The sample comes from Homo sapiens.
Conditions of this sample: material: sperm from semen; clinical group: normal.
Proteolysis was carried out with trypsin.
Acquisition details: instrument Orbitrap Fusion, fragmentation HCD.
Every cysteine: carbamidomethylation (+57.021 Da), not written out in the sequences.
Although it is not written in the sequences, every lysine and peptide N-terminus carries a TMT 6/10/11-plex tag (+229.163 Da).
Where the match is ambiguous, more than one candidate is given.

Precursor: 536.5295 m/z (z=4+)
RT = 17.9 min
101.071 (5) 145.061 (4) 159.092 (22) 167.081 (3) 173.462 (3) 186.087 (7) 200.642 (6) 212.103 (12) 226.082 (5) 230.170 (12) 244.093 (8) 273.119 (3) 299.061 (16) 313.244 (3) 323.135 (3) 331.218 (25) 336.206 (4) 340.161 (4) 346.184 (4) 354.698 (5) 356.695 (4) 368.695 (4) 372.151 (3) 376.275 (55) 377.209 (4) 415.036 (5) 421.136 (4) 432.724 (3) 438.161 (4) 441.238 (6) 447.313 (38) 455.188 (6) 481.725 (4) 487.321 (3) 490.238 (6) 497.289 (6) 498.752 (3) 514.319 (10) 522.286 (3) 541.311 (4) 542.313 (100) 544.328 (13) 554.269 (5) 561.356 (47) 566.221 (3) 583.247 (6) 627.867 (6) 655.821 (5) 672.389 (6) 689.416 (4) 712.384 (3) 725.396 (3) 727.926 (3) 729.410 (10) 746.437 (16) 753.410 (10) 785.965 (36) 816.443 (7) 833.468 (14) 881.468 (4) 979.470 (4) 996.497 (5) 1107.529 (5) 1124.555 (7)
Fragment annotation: 376.28 [y1 +K]; 447.31 [y2 +A]; 561.36 [y3 +N]; 689.42 [y4 +Q]; 746.44 [y5 +G]; 833.47 [y6 +S]; 331.22 [b1 +T]; 542.31 [b3 +PN]; 753.41 [b5 +PN]; 881.47 [b6 +Q]; 996.50 [b7 +D]; 1124.56 [b8 +Q]; 544.33 [y3-NH3]; 672.39 [y4-NH3]; 729.41 [y5-NH3]; 816.44 [y6-NH3]; 979.47 [b7-NH3]; 1107.53 [b8-NH3]; 514.32 [a3]; 145.06 [int(SG)]; 186.09 [int(GQ)]; 212.10 [int(PN)]; 244.09 [int(QD)]; 273.12 [int(SGQ)]; 340.16 [int(PNQ)]; 372.15 [int(QDQ)]; 455.19 [int(PNQD)]; 583.25 [int(PNQDQ)]; 101.07 [Q immonium]; 159.09 [W immonium]; 230.17 [tag ion]
Candidate: TPNPNQDQWSGQNAK
Estimated probability: 0.99
Modifications: only the fixed ones
Monoisotopic mass: 2142.0860 Da
Bonds covered: 12 of 14
Species: Homo sapiens